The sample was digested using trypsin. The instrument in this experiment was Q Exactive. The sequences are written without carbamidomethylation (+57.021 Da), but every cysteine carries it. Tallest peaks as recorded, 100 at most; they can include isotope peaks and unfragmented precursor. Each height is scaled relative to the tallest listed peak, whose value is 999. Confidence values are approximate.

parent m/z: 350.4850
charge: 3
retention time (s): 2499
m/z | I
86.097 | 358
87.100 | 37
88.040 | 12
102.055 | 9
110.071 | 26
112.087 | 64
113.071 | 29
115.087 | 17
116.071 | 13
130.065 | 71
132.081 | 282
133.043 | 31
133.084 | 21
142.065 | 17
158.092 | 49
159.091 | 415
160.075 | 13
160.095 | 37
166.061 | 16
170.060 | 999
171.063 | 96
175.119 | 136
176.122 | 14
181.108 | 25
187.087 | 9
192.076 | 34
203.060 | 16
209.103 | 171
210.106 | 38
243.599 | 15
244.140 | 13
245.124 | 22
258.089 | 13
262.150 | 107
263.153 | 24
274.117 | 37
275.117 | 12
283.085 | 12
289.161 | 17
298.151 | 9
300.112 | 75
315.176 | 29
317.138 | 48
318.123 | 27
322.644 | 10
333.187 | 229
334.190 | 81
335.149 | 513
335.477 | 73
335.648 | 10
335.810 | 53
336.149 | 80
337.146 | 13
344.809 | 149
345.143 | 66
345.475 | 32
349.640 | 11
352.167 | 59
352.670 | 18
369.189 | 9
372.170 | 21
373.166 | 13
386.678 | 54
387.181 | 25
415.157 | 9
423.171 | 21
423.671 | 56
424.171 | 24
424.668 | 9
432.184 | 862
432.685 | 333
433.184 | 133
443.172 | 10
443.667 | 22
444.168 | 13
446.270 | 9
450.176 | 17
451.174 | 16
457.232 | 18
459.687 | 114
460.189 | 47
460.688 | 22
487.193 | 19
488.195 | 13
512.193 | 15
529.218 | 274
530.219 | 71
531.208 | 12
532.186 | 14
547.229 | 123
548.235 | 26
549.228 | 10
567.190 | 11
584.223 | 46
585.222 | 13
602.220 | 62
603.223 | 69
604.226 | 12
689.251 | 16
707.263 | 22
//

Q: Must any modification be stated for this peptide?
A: No, there is none to report.

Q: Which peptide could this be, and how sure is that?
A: WCRPDCR, probability 99%

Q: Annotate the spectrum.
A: 175.12 -> y1 +R, 335.15 -> y2 +C, 450.18 -> y3 +D, 547.23 -> y4 +P, 274.12 -> y4++, 352.17 -> y5++ +R, 432.18 -> y6++ +C, 158.09 -> y1-NH3, 317.14 -> y2-H2O, 318.12 -> y2-NH3, 529.22 -> y4-H2O, 423.67 -> y6-NH3++, 243.60 -> b3-NH3++, 344.81 -> parent-NH3+++, 369.19 -> RPD internal, 88.04 -> imm(D), 112.09 -> imm(R-NH3), 133.04 -> imm(C(cam)), 159.09 -> imm(W), 160.10 -> imm(W) isotope, 176.12 -> y1 isotope, 345.14 -> parent-NH3+++ isotope, 345.48 -> parent-NH3+++ 2nd isotope, 352.67 -> y5++ isotope, 424.17 -> y6-NH3++ isotope, 432.69 -> y6++ isotope, 433.18 -> y6++ 2nd isotope, 530.22 -> y4-H2O isotope, 548.24 -> y4 isotope

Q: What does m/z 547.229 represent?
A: m/z 547.229 is due to y4, that is, the last 4 residues (PDCR), charge 1+.

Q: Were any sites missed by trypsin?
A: No site was missed.

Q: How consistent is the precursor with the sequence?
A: The calculated value is m/z 350.4850, and the resulting error is +0.1 ppm.